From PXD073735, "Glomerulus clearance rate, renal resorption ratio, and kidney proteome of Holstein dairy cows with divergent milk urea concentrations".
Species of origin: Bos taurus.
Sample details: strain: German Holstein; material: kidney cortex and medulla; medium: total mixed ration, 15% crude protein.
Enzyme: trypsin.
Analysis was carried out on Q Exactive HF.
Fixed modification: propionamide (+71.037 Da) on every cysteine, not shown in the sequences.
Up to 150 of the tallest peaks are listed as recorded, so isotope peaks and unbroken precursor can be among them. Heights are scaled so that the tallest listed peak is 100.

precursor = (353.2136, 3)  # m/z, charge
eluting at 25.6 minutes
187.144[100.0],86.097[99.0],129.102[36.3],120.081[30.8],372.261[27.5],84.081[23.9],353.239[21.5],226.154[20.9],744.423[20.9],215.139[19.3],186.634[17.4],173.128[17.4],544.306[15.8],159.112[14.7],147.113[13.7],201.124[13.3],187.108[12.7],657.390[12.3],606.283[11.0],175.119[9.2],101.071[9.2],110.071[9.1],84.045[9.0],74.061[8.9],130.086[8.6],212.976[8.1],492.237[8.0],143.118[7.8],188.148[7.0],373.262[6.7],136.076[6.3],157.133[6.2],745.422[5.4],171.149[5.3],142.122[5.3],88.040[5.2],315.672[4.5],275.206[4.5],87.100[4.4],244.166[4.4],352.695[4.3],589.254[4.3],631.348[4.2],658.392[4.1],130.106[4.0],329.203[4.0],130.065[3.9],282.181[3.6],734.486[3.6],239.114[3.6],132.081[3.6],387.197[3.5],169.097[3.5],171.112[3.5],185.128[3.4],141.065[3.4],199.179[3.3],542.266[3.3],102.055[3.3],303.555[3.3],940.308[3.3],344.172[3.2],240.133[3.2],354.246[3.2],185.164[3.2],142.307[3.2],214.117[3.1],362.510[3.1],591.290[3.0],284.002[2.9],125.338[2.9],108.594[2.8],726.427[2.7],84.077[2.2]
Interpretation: TIVSIGDPKK (almost certain)
Mods: none
Calculated monoisotopic mass: 1056.6179 Da
Share of listed intensity explained: 69%
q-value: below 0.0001
Protein match: non-specific serine/threonine protein kinase (PAK2, A0A3Q1M0G8)
Location: 238-247
Observed mass: 1056.619 Da
Order not shown by the fragments: T1-I2, G6-D7
Peak labels: 187.14 a2+, 86.10 Imm-L/I, 129.10 y1-H2O+, 372.26 y3+, 84.08 Imm-K-NH3, 226.15 PK internal, 744.42 y7+, 215.14 b2+, 186.63 y3++, 173.13 SI-CO internal, 544.31 y5+, 159.11 VS-CO internal, 147.11 y1+, 201.12 SI internal, 187.11 VS internal, 657.39 y6+, 74.06 y1++, 130.09 y1-NH3+, 143.12 IG-CO internal, 188.15 a2+ M+1, 373.26 y3+ M+1, 745.42 y7+ M+1, 88.04 Imm-D, 275.21 y2+, 87.10 Imm-L/I M+1, 658.39 y6+ M+1, 130.11 y1-H2O+ M+1, 329.20 y6++, 169.10 VS-H2O internal, 171.11 IG internal